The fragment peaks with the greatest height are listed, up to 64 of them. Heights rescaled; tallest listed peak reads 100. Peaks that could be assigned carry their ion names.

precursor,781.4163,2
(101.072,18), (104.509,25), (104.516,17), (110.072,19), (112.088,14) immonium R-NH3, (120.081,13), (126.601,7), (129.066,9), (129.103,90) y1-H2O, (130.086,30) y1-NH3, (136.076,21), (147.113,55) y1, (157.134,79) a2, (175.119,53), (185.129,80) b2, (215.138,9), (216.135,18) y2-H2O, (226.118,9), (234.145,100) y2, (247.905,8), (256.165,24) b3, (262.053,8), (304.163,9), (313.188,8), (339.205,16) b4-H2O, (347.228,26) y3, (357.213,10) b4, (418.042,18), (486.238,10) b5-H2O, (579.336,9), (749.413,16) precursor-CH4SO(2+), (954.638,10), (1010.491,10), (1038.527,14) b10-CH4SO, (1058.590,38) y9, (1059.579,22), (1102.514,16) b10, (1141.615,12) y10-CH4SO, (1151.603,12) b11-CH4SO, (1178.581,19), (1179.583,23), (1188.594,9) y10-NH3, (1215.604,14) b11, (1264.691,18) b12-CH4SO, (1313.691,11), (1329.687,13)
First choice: ALATM(ox)PSREELLSK - 0.99
Molecular formula: C66H116N18O23S
Precursor error: -0.1 ppm
Bond coverage: 8 of 13
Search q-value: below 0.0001
Protein match: Large ribosomal subunit protein uL10 (rplJ, Q7WRE1)
Position in protein: 124-137
Protein's organism: Bordetella bronchiseptica

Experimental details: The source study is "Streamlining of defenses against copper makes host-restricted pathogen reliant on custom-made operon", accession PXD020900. Origin (species): Bordetella bronchiseptica. Protein digestion was performed with trypsin. Spectrometer: Q Exactive.